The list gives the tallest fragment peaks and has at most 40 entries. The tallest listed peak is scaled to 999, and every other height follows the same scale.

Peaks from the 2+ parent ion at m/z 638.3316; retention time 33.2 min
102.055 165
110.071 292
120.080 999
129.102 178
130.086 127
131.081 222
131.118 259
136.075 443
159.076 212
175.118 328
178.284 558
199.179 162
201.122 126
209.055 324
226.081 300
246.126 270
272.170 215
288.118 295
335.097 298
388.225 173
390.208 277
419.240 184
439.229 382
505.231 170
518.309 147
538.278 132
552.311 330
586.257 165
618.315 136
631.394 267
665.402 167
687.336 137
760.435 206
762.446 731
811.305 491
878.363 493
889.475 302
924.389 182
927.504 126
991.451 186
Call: SAEVEEIVFPR (confidence 0.99)
PTMs: none
Chemical formula: C57H90N14O19
Calculated mass: 1274.6507 Da
Intensity explained: 32%
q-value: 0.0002
Source protein: Cadherin-2 (CDH2, P19022)
Organism: Homo sapiens
Neutral mass: 1274.649 Da
Termini: one end was not made by the enzyme
Ion assignments: y1 at 175.118; y2 at 272.170; y3 at 419.240; y4 at 518.309; y5 at 631.394; y6 at 760.435; y7 at 889.475; b2 at 159.076; b3 at 288.118; a2 at 131.081; immonium E at 102.055; immonium F at 120.080

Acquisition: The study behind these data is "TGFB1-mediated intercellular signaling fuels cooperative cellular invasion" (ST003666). Taxonomy: Homo sapiens. Enzymatic digestion was performed using trypsin. For these measurements the instrument was Thermo Orbitrap Fusion Lumos Tribrid and fragmentation was done by HCD.